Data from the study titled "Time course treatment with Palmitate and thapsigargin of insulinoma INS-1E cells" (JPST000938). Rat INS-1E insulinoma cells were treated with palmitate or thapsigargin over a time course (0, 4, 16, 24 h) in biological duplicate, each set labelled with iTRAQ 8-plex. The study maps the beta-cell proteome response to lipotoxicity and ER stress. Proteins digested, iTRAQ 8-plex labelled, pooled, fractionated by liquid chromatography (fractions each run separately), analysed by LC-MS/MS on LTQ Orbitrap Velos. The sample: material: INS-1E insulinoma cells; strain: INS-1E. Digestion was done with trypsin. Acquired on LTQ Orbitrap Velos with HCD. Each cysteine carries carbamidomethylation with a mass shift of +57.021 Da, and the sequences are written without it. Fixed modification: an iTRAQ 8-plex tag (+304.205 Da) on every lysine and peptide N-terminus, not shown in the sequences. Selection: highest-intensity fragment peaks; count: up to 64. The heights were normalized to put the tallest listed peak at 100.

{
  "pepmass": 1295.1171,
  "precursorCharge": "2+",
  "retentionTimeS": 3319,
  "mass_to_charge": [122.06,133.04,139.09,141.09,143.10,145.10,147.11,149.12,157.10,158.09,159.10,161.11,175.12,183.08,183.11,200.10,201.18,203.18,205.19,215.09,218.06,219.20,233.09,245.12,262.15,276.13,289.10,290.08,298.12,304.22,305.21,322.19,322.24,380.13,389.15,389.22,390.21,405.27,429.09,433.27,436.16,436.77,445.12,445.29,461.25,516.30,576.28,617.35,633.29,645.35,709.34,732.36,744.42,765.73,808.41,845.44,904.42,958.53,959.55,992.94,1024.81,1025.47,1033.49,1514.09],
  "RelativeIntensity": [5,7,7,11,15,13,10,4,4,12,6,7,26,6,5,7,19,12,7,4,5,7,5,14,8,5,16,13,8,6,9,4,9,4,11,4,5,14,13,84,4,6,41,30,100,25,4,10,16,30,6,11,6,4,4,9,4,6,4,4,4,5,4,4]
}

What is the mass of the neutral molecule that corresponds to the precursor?
The m/z less the proton mass (1.00728), all multiplied by 2, is 2588.220 Da.

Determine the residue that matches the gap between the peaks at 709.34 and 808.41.
Gap of 99.07 observed, consistent with residue mass 99.07 for valine (V).

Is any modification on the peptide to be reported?
Yes. To be listed: oxidation on M2.

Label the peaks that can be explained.
* 461.25 = y4
* 433.27 = b1
* 645.35 = b3-CH4SO
* 175.12 = y1
* 516.30 = b2-CH4SO
* 289.10 = int(CGA)
* 633.29 = y6
* 245.12 = y2-NH3
* 405.27 = a1
* 290.08 = int(CE)
* 158.09 = y1-NH3
* 732.36 = y7
* 389.15 = int(EVC)
* 305.21 = cleaved tag
* 845.44 = y8
* 262.15 = y2
* 200.10 = int(AQ)
* 133.04 = imm. C(cam)
* 744.42 = b4-CH4SO
* 709.34 = b3
* 958.53 = y9
* 276.13 = int(GAF)
* 218.06 = int(CG)
* 390.21 = y3
* 389.22 = int(GAFL)
* 436.16 = int(CGAF)
* 157.10 = int(VG)
* 576.28 = y5
* 1033.49 = b6-CH4SO
* 808.41 = b4

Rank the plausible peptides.
- QM(+15.99)EVCEVCGAFLIVGDAQSR [confident]

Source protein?
Luc7-like protein (Luc7l3, D3ZFB2, Rattus norvegicus), residues 188 to 207; it is shared, with other genes numbering 1.

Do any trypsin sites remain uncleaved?
No, none.

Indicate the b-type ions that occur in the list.
b1, b3 and b4.

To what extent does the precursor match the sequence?
Calculated m/z: 1295.1243; error: -5.5 ppm.